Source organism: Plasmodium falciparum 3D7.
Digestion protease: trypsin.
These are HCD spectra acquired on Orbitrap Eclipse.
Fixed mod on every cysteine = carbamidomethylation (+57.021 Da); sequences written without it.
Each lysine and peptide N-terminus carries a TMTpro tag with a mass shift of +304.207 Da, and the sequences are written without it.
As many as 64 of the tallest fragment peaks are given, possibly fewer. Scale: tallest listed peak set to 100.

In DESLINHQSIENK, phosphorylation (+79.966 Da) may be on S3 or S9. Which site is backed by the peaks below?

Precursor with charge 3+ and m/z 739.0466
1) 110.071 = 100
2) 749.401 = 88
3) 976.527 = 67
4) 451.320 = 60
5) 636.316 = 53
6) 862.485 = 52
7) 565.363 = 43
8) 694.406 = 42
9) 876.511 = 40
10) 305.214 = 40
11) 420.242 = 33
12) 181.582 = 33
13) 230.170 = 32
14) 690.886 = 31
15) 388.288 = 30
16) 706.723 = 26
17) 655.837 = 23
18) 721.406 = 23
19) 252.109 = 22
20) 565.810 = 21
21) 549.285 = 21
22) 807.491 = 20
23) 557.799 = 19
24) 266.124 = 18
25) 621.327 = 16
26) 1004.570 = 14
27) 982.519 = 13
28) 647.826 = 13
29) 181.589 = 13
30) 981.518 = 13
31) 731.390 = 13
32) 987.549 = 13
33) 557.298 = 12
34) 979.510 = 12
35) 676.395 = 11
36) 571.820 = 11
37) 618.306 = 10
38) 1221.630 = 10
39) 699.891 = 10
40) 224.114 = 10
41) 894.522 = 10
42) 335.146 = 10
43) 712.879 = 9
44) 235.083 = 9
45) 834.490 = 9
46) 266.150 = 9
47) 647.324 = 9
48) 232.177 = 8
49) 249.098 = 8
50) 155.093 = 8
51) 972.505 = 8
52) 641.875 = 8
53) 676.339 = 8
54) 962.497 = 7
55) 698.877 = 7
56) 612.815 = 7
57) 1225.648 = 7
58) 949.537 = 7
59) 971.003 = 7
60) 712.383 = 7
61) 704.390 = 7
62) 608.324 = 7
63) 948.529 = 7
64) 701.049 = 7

Modification site S9, peptide DESLINHQS(ph)IENK. There is a fit between b3 at 636.316, b4 at 749.401 and b6 at 976.527 and S9, and none between b3 at 636.316, b4 at 749.401 and b6 at 976.527 and S3.

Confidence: 0.99
Peak assignments: 110.071 (immonium H), 224.114 (int. NH-CO), 252.109 (int. NH), 266.124 (int. HQ), 305.214 (whole tag), 420.242 (b1), 451.320 (y1), 549.285 (b2), 557.298 (b7++), 565.363 (y2), 608.324 (a3), 612.815 (b8-NH3++), 618.306 (b3-H2O), 621.327 (b8++), 636.316 (b3), 655.837 (b9-H3PO4++), 676.395 (y3-H2O), 694.406 (y3), 712.383 (b10-H3PO4++), 712.879 (b10-H3PO4++ M+1), 721.406 (a4), 731.390 (b4-H2O), 749.401 (b4), 807.491 (y4), 834.490 (a5), 862.485 (b5), 876.511 (y5-H3PO4), 948.529 (a6), 949.537 (a6 M+1), 976.527 (b6), 1004.570 (y6-H3PO4)